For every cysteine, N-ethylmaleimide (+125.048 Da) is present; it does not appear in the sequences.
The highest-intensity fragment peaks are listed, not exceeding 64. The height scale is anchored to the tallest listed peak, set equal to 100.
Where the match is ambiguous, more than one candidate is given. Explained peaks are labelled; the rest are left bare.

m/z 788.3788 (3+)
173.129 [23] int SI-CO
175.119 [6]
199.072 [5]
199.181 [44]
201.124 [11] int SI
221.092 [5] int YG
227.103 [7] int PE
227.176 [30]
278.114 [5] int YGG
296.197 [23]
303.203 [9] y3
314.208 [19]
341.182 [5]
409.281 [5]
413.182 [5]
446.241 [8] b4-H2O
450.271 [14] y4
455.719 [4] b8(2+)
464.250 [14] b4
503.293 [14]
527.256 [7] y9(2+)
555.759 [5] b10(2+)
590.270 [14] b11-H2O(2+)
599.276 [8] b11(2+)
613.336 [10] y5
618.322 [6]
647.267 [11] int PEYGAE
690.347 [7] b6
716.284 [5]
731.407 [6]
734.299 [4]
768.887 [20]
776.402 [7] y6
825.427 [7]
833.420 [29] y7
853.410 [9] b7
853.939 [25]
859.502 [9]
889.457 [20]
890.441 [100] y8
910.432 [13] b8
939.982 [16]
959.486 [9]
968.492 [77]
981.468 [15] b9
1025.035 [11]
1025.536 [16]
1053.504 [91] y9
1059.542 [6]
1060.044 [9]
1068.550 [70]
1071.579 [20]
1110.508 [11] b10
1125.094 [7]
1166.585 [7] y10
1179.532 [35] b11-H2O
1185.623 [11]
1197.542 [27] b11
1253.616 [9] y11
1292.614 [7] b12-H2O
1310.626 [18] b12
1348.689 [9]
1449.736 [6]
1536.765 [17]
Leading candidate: KSFTPEYGAESIYGGYYFGVK (confidence 0.99)
Modifications: none; Molecular formula: C113H155N23O33; Monoisotopic mass: 2362.1158 Da; Matched intensity: 50%; Backbone bonds with an ion: 14 of 20; Organism: Drosophila melanogaster; Measured neutral mass: 2362.115 Da; Residues the ladder does not order: K1-T4, P5-E6, G19-K21

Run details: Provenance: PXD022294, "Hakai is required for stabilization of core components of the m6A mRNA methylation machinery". Sample organism: Drosophila melanogaster. Conditions of this sample: strain: S2R+; material: cells; genotype: control knockdown (lacZ dsRNA). Digestion protease: trypsin. Setup: Q Exactive Plus, HCD.